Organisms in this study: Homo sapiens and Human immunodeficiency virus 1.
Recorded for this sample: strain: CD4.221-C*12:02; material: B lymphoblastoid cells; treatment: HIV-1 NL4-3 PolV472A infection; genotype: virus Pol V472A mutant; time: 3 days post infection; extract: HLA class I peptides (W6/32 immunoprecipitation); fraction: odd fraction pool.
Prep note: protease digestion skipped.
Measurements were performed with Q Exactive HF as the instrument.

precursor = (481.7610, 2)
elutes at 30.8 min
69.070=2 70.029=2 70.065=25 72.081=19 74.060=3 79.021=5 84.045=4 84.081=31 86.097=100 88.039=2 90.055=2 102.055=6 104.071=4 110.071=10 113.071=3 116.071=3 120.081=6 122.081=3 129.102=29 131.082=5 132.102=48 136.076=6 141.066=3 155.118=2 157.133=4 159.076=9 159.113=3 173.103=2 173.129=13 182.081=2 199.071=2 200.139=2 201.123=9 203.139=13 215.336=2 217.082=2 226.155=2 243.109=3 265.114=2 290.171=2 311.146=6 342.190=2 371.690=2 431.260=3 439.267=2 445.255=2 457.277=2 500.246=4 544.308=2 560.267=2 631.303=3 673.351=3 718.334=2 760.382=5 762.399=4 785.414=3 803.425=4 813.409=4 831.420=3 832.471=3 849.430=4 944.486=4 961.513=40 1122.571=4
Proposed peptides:
  LSKQSESAI (confidence 0.99)
PTMs: none | Elemental formula: C40H71N11O16 | Calculated mass: 961.5080 Da | Precursor error: -0.6 ppm | Explained intensity: 55% | Bonds covered: 7 of 8 | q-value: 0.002 | Source protein: Choline/ethanolamine transporter FLVCR1 (FLVCR1, Q9Y5Y0) | Observed mass: 961.507 Da | Residues whose order the peaks leave open: K3-Q4
Peak annotations: 84.045 imm E-H2O | 84.081 imm K-NH3 | 86.097 imm L/I | 102.055 imm E | 131.082 internal SA-CO | 132.102 y_1 | 141.066 internal SA-H2O | 159.076 internal SA | 173.129 a_2 | 199.071 internal SE-H2O | 201.123 b_2 | 203.139 y_2 | 217.082 internal SE | 290.171 y_3 | 371.690 b_7-H2O 2+ | 439.267 b_4-H2O | 457.277 b_4 | 544.308 b_5 | 673.351 b_6 | 760.382 b_7 | 762.399 y_7 | 803.425 a_8 | 813.409 b_8-H2O | 831.420 b_8 | 849.430 y_8